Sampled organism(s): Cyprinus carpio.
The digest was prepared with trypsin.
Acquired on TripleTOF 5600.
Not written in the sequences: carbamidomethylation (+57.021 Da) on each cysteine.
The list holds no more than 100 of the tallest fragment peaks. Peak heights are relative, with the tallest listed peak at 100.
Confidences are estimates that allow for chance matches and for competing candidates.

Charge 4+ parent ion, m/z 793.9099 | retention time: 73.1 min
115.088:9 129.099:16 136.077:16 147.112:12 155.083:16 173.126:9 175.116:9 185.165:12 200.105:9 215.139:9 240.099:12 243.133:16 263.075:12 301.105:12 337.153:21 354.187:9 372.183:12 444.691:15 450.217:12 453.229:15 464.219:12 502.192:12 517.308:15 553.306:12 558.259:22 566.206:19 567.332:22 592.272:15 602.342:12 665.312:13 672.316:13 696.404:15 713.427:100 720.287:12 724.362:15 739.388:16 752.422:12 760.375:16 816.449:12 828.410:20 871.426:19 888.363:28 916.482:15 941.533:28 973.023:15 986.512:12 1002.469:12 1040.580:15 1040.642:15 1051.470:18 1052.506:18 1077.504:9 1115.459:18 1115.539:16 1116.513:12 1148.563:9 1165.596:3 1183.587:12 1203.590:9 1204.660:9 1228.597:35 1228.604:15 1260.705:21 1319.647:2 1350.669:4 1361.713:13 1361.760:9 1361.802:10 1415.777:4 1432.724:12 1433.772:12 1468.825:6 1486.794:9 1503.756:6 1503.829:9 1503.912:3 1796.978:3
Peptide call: DM[+15.9949]M[+15.9949]RPGPALNLLEAQAATGYVIDPVKNQK
Confidence: secure, 99%
Not ruled out: -
Backbone bonds with an ion: 15 of 28 | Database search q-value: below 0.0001 | Precursor neutral mass: 3171.610 Da | Stretches of unproven order: D1-R4, P5-G6, P7-A8, L9-N10, E13-A14, Y20-V21, I22-D23, P24-V25, K26-Q28
Assignments:
immonium Y: 136.08
y1: 147.11
internal-PG: 155.08
internal-AQ: 200.11
internal-LE-CO: 215.14
internal-LE: 243.13
y3-NH3: 372.18
b8++: 444.69
y4: 517.31
b10++: 558.26
b4: 566.21
y10++: 602.34
y6-NH3: 696.40
y6: 713.43
b6: 720.29
y14++: 752.42
y15++: 816.45
b8: 888.36
y17++: 916.48
y8: 941.53
y18++: 973.02
b11: 1228.60
y11: 1260.71
b25-H2O++: 1319.65
y12: 1361.76
y13-NH3: 1415.78
y14-NH3: 1486.79
y14: 1503.83